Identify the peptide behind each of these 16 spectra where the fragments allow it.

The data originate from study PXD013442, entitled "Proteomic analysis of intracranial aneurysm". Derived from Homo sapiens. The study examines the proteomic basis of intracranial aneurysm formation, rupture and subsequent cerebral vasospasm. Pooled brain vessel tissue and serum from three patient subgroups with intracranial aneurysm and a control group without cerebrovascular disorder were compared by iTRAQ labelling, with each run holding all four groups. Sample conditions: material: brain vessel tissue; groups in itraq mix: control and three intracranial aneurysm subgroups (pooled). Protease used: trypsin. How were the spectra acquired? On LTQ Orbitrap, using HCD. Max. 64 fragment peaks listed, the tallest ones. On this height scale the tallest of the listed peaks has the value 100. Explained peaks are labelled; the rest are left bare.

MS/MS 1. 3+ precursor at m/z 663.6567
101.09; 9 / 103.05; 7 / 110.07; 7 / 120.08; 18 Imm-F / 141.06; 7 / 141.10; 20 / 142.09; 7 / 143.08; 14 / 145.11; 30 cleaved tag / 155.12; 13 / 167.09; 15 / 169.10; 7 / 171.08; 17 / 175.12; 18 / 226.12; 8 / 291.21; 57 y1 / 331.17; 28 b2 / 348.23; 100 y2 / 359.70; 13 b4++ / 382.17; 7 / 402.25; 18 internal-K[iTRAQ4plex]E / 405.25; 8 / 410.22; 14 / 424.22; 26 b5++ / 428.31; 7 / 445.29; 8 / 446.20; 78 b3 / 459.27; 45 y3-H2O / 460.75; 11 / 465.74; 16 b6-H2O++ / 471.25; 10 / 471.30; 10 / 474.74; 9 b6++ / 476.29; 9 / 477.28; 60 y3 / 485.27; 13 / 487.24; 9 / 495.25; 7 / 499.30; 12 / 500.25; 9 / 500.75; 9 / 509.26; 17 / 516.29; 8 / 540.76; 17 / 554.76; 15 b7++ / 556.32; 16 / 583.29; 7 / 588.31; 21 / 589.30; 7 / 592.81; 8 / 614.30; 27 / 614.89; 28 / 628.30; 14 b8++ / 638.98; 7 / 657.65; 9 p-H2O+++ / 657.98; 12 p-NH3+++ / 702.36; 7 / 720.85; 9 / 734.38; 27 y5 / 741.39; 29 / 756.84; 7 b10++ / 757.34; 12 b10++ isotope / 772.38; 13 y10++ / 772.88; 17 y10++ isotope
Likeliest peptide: [iTRAQ4plex]-ADDK[iTRAQ4plex]ETC[Carbamidomethyl]FAE[Carbamidomethyl]EGK[iTRAQ4plex], 0.70; else none of these, 0.30

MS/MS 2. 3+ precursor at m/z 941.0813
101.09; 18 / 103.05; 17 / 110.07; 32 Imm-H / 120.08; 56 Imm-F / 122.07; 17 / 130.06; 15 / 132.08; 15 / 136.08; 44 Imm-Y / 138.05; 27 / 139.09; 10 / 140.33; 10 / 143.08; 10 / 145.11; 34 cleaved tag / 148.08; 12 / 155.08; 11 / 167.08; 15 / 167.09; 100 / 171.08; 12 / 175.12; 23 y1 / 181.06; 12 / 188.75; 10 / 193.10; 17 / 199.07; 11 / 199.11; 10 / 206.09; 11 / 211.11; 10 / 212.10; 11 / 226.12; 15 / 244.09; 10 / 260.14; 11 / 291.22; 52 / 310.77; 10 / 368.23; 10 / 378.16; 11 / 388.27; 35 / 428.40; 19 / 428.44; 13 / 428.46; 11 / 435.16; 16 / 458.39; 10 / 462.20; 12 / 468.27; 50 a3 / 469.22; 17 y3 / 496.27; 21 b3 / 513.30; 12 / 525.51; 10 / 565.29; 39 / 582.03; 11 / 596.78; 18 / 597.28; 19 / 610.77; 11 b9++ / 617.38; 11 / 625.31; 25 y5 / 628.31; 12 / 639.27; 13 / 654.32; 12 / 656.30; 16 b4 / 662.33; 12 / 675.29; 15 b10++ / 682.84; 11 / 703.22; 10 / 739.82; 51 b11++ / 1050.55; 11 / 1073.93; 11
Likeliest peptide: [iTRAQ4plex]-FGFC[Carbamidomethyl]PMAAH[Carbamidomethyl]EEIC[Carbamidomethyl]TTNEGVMYR, 0.30; else [iTRAQ4plex]-FGFC[Carbamidomethyl]PM[Carbamidomethyl]AAHEEIC[Carbamidomethyl]TTNEGVMYR, 0.05; else none of these, 0.65
The site of the modification is ambiguous.

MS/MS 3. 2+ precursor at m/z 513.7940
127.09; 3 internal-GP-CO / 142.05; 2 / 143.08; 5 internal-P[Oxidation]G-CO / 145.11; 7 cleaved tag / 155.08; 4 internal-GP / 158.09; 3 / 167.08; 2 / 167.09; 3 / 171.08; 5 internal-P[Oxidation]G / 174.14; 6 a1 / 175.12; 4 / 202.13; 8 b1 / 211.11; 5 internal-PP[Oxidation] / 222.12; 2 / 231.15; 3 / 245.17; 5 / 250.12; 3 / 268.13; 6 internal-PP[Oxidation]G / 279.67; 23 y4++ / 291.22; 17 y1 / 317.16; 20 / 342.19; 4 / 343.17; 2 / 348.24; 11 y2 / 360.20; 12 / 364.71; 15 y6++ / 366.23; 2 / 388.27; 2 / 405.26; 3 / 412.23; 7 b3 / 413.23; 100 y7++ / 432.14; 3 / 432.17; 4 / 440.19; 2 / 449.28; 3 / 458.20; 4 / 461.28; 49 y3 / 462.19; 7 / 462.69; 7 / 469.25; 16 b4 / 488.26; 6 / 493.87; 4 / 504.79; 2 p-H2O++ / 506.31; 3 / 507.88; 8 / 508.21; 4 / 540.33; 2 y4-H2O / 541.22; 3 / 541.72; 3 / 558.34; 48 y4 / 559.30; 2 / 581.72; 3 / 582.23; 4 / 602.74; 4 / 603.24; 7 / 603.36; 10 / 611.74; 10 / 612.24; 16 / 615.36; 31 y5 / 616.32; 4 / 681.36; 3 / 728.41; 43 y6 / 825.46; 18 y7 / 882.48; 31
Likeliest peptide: [iTRAQ4plex]-GPP[Oxidation]GPP[Oxidation]GK[iTRAQ4plex], 0.75; else none of these, 0.25

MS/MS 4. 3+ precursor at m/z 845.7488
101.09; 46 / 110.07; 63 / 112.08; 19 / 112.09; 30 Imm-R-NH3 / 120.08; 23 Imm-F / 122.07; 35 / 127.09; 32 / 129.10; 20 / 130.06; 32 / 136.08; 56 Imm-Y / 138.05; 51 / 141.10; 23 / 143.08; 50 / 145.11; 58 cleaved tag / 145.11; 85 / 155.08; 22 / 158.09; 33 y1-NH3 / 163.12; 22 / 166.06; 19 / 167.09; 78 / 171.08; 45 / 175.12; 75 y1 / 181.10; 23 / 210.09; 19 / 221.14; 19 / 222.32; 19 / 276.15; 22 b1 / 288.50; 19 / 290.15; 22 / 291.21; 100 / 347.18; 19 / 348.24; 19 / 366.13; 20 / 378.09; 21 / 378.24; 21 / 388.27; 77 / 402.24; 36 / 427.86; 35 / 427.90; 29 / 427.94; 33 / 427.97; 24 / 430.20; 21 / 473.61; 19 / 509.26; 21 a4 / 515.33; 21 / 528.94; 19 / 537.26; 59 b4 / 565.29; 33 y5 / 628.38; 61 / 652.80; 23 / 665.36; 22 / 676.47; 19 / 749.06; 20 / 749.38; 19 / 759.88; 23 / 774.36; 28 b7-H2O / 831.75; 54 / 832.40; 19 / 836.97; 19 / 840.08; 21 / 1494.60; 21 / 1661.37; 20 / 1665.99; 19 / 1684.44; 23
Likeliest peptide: [iTRAQ4plex]-MFGGPGTASRPSSSRSYVTTSTR at M+1, 0.60; else none of these, 0.40

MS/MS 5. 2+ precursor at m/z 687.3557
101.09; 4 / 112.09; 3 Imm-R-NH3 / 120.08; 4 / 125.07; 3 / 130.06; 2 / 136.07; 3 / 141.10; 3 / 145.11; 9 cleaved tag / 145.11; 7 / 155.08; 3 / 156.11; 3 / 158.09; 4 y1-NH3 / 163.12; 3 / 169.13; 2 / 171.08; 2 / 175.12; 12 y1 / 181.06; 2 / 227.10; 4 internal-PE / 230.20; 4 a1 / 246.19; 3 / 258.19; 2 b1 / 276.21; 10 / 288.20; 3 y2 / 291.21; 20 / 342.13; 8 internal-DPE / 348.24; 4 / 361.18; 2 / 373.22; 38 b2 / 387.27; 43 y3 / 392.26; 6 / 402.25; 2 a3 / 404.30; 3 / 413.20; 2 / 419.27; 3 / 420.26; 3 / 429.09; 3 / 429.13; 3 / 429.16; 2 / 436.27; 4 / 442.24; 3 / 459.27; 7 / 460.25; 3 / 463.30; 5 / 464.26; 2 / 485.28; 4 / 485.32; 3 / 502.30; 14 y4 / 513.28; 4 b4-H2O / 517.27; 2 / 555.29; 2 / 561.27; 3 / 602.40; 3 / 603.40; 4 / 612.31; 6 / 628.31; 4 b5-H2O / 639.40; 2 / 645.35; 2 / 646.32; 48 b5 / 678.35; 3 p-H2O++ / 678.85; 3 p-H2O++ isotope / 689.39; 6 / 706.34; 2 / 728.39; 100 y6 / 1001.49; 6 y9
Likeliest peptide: [iTRAQ4plex]-LN[Deamidated]GTDPEDVIR, 0.99

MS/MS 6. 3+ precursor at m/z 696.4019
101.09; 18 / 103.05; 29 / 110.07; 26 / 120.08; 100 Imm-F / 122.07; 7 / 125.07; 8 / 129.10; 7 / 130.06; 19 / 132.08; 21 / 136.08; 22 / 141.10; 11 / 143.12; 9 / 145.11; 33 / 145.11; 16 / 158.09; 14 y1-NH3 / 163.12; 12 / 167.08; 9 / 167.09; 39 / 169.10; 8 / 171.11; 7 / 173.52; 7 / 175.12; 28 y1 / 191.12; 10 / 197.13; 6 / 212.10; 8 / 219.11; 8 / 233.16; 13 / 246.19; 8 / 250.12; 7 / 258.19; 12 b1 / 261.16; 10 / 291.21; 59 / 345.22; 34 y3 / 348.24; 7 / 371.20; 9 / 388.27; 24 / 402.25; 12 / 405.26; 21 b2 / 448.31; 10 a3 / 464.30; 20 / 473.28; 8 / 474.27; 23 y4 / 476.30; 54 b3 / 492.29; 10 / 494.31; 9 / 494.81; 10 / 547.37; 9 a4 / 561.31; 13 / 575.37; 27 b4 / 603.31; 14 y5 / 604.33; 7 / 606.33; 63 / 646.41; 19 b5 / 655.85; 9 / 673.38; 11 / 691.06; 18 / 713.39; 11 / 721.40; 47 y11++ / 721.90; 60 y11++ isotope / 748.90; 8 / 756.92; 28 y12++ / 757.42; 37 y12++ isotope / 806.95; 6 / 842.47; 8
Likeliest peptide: [iTRAQ4plex]-LFAVAPNQNLK[iTRAQ4plex]EQ[Deamidated]GLR, 0.55; else [iTRAQ4plex]-LFAVAPNQN[Deamidated]LK[iTRAQ4plex]EQGLR, 0.25; else [iTRAQ4plex]-LFAVAPN[Deamidated]QNLK[iTRAQ4plex]EQGLR, 0.10; else [iTRAQ4plex]-LFAVAPNQ[Deamidated]NLK[iTRAQ4plex]EQGLR, 0.05
The site of the modification is ambiguous.

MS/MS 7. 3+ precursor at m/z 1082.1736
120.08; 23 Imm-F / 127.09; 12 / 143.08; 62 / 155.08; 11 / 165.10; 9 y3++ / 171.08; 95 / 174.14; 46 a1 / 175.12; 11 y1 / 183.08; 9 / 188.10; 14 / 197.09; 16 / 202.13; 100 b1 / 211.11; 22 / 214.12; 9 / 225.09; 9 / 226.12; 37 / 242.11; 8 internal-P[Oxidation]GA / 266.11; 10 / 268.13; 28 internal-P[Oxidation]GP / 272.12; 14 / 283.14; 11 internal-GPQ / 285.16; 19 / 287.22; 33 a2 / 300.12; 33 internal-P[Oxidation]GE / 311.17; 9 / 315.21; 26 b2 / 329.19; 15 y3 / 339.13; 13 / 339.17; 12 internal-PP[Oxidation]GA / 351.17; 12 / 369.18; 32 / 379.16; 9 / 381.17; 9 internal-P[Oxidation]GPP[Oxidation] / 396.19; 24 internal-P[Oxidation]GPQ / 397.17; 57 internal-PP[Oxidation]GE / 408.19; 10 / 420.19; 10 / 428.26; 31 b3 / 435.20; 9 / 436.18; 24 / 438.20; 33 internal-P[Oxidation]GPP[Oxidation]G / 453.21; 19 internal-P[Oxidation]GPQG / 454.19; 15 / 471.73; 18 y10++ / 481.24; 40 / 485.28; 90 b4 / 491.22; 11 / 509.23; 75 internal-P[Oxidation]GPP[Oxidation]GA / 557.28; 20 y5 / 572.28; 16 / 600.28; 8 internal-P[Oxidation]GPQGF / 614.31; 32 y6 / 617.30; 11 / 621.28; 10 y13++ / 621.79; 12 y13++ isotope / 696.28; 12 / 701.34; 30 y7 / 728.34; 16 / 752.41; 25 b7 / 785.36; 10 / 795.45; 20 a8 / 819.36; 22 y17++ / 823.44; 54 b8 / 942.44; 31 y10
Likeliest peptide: [iTRAQ4plex]-GLP[Oxidation]GPP[Oxidation]GAP[Oxidation]GPQGFQGPP[Oxidation]GEP[Oxidation]GEP[Oxidation]GASGPMGPR, 0.30; else none of these, 0.70

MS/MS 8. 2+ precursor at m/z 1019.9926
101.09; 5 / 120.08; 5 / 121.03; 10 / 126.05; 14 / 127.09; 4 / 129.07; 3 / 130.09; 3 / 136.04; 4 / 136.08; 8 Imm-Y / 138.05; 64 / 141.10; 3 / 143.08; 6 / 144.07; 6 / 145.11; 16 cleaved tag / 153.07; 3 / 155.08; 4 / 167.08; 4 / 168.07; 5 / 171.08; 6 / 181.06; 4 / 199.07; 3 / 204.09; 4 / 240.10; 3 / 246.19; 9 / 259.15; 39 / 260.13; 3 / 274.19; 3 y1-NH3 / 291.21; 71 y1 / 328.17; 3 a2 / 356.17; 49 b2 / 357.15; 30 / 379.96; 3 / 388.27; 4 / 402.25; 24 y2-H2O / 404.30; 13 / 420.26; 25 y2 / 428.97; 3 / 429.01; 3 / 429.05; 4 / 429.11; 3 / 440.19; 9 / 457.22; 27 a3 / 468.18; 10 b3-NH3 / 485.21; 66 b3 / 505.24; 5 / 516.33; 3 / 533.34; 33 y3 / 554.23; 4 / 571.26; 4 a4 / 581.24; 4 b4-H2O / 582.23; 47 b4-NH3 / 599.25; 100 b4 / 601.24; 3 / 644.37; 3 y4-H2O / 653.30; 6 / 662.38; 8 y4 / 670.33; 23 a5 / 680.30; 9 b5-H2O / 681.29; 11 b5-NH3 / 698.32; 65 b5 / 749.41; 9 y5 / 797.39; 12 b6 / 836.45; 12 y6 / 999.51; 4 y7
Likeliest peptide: [iTRAQ4plex]-D[Dehydrated]NENVVNEYSSELEK[iTRAQ4plex], 0.65; else [iTRAQ4plex]-DNE[Dehydrated]NVVNEYSSELEK[iTRAQ4plex], 0.15; else none of these, 0.20
The site of the modification is ambiguous.

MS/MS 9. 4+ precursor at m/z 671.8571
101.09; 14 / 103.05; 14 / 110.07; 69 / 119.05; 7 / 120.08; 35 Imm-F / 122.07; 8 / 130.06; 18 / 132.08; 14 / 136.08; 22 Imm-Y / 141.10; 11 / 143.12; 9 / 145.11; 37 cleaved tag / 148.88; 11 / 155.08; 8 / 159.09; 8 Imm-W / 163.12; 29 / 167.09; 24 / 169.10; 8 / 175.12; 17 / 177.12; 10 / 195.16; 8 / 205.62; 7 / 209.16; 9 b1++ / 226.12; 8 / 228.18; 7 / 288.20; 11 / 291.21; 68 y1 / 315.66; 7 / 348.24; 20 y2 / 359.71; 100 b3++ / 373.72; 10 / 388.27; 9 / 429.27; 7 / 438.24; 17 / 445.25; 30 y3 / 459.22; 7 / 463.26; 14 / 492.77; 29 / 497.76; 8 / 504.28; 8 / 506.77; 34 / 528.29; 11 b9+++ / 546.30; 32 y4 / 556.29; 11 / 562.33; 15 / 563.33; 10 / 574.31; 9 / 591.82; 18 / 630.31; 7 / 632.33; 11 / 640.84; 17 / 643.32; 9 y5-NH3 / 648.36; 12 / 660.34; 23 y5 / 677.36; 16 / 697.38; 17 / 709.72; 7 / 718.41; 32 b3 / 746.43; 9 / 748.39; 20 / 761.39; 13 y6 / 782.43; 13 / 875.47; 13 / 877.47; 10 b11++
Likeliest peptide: [iTRAQ4plex]-K[iTRAQ4plex]WDPYK[iTRAQ4plex]QGFGNVATNTD[Dehydrated]GK[iTRAQ4plex], 0.70; else [iTRAQ4plex]-K[iTRAQ4plex]WDPYK[iTRAQ4plex]QGFGNVATNT[Dehydrated]DGK[iTRAQ4plex], 0.20
The site of the modification is ambiguous.

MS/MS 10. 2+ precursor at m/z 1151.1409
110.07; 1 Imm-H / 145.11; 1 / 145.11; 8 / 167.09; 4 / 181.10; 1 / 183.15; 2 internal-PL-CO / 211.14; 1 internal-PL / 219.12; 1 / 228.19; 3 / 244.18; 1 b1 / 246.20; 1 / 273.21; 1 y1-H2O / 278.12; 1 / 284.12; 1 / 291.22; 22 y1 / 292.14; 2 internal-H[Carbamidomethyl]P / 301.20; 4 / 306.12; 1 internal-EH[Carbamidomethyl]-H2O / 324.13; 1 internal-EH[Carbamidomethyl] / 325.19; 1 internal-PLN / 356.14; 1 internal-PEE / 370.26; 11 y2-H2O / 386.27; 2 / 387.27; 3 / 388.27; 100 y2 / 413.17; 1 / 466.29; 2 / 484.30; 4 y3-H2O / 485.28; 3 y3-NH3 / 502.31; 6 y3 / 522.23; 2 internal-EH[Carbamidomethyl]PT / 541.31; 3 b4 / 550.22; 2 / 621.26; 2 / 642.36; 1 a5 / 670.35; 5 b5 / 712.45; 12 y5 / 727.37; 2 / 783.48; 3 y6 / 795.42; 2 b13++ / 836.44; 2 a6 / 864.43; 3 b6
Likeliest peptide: [iTRAQ4plex]-VAPEEH[Carbamidomethyl]PTLLTEAPLNPK[iTRAQ4plex], 0.70; else [iTRAQ4plex]-VAPEE[Carbamidomethyl]HPTLLTEAPLNPK[iTRAQ4plex], 0.05; else none of these, 0.25
The site of the modification is ambiguous.

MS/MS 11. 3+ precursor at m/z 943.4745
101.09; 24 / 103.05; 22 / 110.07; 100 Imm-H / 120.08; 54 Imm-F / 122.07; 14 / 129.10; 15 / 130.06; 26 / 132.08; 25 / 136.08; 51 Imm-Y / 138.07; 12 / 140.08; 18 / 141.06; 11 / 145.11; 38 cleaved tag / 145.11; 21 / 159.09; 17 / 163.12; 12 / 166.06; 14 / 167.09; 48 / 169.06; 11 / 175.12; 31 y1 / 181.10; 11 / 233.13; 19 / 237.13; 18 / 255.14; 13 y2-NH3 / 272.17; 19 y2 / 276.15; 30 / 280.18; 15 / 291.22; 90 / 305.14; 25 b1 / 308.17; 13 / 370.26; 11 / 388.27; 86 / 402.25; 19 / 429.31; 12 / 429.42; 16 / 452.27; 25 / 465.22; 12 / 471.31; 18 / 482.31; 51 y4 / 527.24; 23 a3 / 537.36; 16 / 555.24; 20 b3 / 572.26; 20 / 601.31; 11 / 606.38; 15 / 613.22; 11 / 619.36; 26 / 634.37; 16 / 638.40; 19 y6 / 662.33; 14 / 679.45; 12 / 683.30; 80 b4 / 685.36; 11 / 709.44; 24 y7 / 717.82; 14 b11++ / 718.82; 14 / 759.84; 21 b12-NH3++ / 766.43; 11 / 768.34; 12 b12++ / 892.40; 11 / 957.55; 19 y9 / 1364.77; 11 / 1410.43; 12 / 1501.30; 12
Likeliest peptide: [iTRAQ4plex]-C[Carbamidomethyl]SYQPTMEGVHTVHVTFAGVPIPR at M+1, 0.90

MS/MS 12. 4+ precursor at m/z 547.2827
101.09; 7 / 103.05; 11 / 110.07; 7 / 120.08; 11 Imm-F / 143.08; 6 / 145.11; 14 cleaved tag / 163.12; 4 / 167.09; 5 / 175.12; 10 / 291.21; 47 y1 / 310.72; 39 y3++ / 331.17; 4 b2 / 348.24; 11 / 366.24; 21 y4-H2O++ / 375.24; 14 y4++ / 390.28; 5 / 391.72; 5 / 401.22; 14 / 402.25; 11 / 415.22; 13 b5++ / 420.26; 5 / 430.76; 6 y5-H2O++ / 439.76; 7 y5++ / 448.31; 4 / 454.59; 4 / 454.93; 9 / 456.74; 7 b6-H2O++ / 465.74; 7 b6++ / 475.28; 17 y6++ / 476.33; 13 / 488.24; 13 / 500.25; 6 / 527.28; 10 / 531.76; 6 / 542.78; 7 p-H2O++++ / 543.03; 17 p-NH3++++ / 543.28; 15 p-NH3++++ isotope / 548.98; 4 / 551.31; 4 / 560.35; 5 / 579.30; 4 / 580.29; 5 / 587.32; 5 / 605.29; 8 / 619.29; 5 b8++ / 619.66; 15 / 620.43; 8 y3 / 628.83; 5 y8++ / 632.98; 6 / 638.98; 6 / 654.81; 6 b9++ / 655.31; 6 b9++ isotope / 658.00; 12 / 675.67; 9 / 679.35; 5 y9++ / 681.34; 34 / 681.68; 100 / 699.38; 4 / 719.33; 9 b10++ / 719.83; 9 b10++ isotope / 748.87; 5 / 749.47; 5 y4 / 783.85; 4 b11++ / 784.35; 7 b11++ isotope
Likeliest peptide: [iTRAQ4plex]-ADD[Dehydrated]K[iTRAQ4plex]ETC[Carbamidomethyl]FAEEGK[iTRAQ4plex]K[iTRAQ4plex], 0.45; else [iTRAQ4plex]-ADDK[iTRAQ4plex]E[Dehydrated]TC[Carbamidomethyl]FAEEGK[iTRAQ4plex]K[iTRAQ4plex], 0.35; else [iTRAQ4plex]-AD[Dehydrated]DK[iTRAQ4plex]ETC[Carbamidomethyl]FAEEGK[iTRAQ4plex]K[iTRAQ4plex], 0.05
The site of the modification is ambiguous.

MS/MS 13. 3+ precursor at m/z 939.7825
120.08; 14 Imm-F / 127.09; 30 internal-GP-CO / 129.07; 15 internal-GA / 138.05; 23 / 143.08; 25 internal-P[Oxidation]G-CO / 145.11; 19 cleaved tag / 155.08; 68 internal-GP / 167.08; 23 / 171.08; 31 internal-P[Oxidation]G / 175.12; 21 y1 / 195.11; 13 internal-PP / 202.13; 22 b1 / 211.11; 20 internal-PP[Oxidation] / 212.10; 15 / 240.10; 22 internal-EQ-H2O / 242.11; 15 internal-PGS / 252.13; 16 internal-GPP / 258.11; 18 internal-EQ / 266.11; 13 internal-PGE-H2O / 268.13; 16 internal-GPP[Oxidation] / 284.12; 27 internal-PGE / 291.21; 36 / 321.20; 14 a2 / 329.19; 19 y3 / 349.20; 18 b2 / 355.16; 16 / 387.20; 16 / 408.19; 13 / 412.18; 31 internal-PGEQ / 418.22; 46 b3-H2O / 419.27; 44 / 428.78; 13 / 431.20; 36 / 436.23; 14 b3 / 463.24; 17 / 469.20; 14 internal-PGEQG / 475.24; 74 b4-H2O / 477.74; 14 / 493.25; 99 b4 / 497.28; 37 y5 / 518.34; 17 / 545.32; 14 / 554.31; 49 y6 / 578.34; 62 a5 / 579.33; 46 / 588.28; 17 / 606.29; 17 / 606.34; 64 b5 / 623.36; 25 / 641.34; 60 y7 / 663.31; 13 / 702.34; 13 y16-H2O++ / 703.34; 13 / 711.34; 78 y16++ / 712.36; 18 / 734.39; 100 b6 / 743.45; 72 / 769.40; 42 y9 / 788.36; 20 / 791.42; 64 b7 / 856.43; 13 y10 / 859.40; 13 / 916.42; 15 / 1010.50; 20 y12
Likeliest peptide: [iTRAQ4plex]-GFSGLQGPP[Oxidation]GPPGSPGEQGPSGASGPAGPR, 0.20; else [iTRAQ4plex]-GFSGLQGPPGPP[Oxidation]GSPGEQGPSGASGPAGPR, 0.15; else none of these, 0.65
The site of the modification is ambiguous.

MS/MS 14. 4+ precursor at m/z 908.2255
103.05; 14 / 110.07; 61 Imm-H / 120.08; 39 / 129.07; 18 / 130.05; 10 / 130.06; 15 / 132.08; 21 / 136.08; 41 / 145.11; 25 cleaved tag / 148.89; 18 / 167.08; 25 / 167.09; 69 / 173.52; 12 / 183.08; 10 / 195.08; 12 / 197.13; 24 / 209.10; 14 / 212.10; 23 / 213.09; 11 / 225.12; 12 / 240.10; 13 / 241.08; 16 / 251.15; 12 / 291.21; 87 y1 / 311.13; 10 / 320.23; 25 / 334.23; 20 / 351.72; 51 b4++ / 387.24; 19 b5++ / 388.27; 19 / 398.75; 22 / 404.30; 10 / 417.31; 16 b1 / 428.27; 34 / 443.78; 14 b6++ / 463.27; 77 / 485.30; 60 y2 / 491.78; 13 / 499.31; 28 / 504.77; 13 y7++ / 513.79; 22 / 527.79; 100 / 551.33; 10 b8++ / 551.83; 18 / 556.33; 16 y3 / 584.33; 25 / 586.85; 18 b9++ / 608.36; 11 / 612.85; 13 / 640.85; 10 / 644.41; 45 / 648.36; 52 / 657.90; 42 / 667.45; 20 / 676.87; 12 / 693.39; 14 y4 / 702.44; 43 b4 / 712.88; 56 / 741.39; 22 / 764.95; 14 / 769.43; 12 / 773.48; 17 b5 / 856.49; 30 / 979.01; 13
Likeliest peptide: [iTRAQ4plex]-K[iTRAQ4plex]VADALTNAVAHVDDM[Oxidation]PNALSALSDLHAH[Carbamidomethyl]K[iTRAQ4plex], 0.20; else [iTRAQ4plex]-K[iTRAQ4plex]VADALTNAVAHVDDMP[Oxidation]NALSALSDLHAH[Carbamidomethyl]K[iTRAQ4plex], 0.10; else [iTRAQ4plex]-K[iTRAQ4plex]VADALTNAVAHVDDM[Oxidation]PNALSALSDLH[Carbamidomethyl]AHK[iTRAQ4plex], 0.05; else none of these, 0.65
The site of the modification is ambiguous.

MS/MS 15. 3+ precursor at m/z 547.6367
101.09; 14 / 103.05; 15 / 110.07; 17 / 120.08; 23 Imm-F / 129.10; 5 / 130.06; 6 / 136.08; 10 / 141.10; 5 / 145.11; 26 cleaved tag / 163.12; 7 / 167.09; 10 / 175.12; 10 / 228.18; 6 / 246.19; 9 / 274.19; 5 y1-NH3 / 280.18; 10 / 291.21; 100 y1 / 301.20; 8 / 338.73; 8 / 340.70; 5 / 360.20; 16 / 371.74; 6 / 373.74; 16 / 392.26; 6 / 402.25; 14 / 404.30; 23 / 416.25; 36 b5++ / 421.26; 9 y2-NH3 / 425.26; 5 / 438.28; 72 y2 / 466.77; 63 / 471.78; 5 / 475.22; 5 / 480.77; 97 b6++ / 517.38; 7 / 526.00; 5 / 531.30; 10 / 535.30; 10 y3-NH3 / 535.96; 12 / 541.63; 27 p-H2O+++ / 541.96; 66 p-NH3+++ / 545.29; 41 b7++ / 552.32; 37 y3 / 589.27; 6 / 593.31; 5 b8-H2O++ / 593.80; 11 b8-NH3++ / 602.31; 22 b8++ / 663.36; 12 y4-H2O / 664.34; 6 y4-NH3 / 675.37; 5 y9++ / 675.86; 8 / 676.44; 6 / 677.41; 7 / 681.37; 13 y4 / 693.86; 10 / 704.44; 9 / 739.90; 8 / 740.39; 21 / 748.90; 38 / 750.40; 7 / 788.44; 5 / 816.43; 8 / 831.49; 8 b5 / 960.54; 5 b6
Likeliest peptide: [iTRAQ4plex]-FK[iTRAQ4plex]D[Dehydrated]LGEENFK[iTRAQ4plex], 0.70; else [iTRAQ4plex]-FK[iTRAQ4plex]DLGE[Dehydrated]ENFK[iTRAQ4plex], 0.15; else none of these, 0.15
The site of the modification is ambiguous.

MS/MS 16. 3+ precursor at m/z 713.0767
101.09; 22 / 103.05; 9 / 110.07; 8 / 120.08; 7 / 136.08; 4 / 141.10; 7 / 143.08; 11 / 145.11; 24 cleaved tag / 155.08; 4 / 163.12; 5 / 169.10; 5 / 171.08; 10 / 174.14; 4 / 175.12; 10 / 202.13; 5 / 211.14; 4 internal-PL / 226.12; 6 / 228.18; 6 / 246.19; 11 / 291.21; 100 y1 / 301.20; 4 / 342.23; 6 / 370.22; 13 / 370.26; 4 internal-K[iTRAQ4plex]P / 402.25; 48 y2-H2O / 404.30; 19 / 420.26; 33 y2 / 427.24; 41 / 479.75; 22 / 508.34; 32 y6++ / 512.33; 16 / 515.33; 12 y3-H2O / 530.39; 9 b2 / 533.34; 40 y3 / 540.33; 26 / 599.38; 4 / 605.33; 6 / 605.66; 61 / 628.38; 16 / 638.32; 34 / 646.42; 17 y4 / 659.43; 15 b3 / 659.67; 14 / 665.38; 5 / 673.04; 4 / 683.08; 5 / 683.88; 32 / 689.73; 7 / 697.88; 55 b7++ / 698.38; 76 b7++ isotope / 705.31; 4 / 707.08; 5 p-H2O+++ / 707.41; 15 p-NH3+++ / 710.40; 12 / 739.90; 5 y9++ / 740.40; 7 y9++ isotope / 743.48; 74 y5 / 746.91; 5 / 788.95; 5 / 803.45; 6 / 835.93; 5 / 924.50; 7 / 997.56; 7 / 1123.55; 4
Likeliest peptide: [iTRAQ4plex]-LK[iTRAQ4plex]EC[Propionamide]C[Carbamidomethyl]EK[iTRAQ4plex]PLLEK[iTRAQ4plex], 0.75; else none of these, 0.25